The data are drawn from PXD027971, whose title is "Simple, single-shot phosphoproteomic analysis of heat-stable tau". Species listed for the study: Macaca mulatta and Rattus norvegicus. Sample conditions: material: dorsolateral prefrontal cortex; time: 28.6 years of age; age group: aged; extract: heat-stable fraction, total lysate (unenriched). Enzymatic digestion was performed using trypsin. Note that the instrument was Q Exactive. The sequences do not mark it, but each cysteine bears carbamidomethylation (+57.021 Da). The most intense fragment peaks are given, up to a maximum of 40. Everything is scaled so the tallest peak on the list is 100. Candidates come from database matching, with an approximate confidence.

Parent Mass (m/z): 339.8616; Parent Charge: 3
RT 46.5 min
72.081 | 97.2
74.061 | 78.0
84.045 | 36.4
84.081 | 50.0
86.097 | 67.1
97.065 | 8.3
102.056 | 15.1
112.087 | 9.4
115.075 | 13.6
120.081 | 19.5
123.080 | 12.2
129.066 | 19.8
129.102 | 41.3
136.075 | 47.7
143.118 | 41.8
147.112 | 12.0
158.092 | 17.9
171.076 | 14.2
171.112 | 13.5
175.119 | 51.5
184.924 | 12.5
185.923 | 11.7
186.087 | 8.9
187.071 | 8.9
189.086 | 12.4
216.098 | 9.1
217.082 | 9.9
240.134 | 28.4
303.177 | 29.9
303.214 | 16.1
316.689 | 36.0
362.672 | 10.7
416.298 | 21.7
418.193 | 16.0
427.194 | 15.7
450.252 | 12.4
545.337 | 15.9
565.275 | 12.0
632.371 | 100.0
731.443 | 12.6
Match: TNAVSEIKR
Confidence: 99%
Mods: none
Elemental formula: C42H76N14O15
Theoretical neutral mass: 1016.5615 Da
Backbone bonds with an ion: 7 of 8
Precursor neutral mass: 1016.563 Da
Peak assignments:
72.081 | 97.2 imm V
74.061 | 78.0 a1
84.045 | 36.4 imm E-H2O
84.081 | 50.0 imm K-NH3
86.097 | 67.1 imm L/I
97.065 | 8.3 unassigned
102.056 | 15.1 imm E
112.087 | 9.4 imm R-NH3
115.075 | 13.6 unassigned
120.081 | 19.5 unassigned
123.080 | 12.2 unassigned
129.066 | 19.8 unassigned
129.102 | 41.3 unassigned
136.075 | 47.7 unassigned
143.118 | 41.8 internal-AV-CO
147.112 | 12.0 unassigned
158.092 | 17.9 y1-NH3
171.076 | 14.2 unassigned
171.112 | 13.5 internal-AV
175.119 | 51.5 y1
184.924 | 12.5 unassigned
185.923 | 11.7 unassigned
186.087 | 8.9 internal-NA
187.071 | 8.9 unassigned
189.086 | 12.4 internal-SE-CO
216.098 | 9.1 b2
217.082 | 9.9 internal-SE
240.134 | 28.4 unassigned
303.177 | 29.9 unassigned
303.214 | 16.1 y2
316.689 | 36.0 y5++
362.672 | 10.7 unassigned
416.298 | 21.7 y3
418.193 | 16.0 unassigned
427.194 | 15.7 unassigned
450.252 | 12.4 y8-NH3++
545.337 | 15.9 y4
565.275 | 12.0 unassigned
632.371 | 100.0 y5
731.443 | 12.6 y6